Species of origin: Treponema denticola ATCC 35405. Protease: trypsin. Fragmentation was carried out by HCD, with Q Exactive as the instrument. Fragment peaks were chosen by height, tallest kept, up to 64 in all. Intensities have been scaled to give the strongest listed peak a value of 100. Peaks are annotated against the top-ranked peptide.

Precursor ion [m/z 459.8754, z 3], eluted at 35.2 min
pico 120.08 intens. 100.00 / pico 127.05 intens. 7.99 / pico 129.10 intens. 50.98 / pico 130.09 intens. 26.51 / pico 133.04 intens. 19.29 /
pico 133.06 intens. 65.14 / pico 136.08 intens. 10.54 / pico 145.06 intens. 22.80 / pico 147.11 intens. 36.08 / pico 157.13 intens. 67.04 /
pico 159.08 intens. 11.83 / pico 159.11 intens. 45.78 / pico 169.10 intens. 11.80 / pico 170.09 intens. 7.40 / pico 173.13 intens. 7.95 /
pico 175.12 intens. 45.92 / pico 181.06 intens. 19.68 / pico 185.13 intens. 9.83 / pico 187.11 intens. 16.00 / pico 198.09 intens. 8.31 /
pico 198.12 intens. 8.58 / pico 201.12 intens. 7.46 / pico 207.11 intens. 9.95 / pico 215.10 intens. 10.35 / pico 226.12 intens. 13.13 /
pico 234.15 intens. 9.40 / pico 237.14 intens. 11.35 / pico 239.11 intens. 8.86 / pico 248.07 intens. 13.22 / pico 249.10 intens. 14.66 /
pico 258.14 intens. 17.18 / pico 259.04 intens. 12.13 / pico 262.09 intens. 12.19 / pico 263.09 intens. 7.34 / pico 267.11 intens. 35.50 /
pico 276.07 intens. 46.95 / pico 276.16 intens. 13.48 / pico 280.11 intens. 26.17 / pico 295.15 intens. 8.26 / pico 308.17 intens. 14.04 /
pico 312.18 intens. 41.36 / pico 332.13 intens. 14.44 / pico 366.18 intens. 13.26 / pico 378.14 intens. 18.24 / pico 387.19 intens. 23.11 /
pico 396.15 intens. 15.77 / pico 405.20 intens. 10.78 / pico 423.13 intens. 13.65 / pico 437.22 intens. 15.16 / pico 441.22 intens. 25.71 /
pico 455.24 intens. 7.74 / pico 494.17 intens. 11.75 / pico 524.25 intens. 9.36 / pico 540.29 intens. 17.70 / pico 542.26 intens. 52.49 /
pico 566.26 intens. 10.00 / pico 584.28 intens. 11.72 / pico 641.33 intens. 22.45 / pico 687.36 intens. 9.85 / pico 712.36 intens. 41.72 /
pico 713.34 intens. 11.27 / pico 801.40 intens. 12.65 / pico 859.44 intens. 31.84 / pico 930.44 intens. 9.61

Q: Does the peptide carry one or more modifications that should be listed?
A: Yes. Mods: carbamidomethylation on C5.

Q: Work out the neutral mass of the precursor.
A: 1376.604 Da, which is the difference m/z − 1.00728 multiplied by 3.

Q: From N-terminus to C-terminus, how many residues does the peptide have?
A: 12 amino acid residues.

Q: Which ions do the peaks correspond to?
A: 120.08 imm. F; 542.26 y4+; 129.10 y1-H2O+; 712.36 y6+; 147.11 y1+; 859.44 y7+; 130.09 y1-NH3+; 387.19 y3-H2O+; 145.06 b2+; 641.33 y5+; 133.04 imm. C(cam); 378.14 int(HEE-H2O); 258.14 y2-H2O+; 396.15 int(HEE); 437.22 int(AVHE); 308.17 int(AVH); 423.13 int(DC(+57.02)F); 276.16 y2+; 366.18 int(VHE); 226.12 b3-H2O+; 494.17 int(DC(+57.02)FA); 405.20 y3+; 524.25 y4-H2O+; 127.05 b2-H2O+; 455.24 int(FAVH)

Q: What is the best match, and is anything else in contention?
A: {"GSVDC(+57.02)FAVHEEK": "firm"}
Probable co-eluting peptide: AINM(+15.99)ENFVEHR (3+), giving 175.12 y1+; 185.13 b2+; 312.18 y2+; 441.22 y3+; 540.29 y4+; 687.36 y5+; 801.40 y6+; 930.44 y7+